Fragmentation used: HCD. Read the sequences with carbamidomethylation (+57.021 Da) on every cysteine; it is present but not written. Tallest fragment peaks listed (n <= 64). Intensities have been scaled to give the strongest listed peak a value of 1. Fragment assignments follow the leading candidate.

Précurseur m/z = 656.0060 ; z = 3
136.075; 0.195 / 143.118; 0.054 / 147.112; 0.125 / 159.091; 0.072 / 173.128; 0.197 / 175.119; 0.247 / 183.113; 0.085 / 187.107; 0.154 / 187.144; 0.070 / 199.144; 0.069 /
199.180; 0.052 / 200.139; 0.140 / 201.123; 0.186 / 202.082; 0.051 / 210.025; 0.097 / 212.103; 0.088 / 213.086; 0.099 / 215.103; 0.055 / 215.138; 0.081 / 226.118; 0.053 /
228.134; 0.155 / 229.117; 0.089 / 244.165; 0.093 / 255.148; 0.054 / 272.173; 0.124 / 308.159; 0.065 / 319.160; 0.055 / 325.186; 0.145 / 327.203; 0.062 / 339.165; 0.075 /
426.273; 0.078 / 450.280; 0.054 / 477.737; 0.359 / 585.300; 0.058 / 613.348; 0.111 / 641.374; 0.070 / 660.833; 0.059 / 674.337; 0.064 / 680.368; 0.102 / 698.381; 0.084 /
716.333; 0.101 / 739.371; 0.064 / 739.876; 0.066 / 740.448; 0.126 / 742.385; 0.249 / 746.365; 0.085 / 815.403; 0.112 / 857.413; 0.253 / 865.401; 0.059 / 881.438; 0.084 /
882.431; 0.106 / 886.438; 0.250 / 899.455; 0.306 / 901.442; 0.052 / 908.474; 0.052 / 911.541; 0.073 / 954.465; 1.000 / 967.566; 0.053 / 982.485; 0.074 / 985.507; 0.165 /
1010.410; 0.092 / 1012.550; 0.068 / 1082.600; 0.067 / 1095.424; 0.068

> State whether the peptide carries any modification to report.
No, none to report.

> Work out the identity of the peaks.
  175.119 y1 +R
  450.280 y3 +FK
  613.348 y4 +Y
  742.385 y5 +E
  857.413 y6 +D
  954.465 y7 +P
  477.737 y7^2
  229.117 b2 +LD
  585.300 b5 +NNK
  698.381 b6 +I
  899.455 b8 +SN
  680.368 b6-18
  881.438 b8-18
  882.431 b8-17
  201.123 a2
  200.139 int(NI-28)
  202.082 int(SN)
  213.086 int(PD)
  228.134 int(NI)
  325.186 int(NIP)
  136.075 immonium Y

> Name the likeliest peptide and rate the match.
LDNNKISNIPDEYFKR, probability 99%